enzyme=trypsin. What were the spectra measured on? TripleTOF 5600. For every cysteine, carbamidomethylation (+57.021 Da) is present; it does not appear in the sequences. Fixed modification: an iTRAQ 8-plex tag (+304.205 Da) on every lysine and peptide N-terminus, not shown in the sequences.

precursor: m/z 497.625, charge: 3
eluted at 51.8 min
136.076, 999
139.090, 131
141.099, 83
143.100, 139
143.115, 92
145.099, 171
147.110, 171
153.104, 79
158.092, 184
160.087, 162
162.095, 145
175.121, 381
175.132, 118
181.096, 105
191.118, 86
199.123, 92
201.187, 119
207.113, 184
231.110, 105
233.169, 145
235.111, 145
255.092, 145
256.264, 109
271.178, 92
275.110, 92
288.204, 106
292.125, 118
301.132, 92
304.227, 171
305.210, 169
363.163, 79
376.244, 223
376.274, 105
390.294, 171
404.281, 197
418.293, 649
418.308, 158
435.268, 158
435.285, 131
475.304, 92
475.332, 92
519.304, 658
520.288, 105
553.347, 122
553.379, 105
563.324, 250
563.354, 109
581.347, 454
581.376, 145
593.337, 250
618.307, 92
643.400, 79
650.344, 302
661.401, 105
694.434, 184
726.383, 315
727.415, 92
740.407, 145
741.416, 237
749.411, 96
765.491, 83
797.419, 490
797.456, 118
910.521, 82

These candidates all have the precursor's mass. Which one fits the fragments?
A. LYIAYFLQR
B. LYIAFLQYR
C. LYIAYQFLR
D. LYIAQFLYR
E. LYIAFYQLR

C; LYIAYQFLR. Matched b and y ions by option: 8 for A, 7 for B, 10 for C, 7 for D and 8 for E.

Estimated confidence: 99%
Identified fragments: 175.121 y(1); 288.204 y(2); 435.268 y(3); 563.324 y(4); 726.383 y(5); 797.419 y(6); 910.521 y(7); 418.293 b(1); 581.347 b(2); 694.434 b(3); 765.491 b(4); 158.092 y(1)-NH3; 271.178 y(2)-NH3; 563.354 b(2)-H2O; 390.294 a(1); 363.163 AYQ internal; 136.076 immonium Y; 305.210 intact tag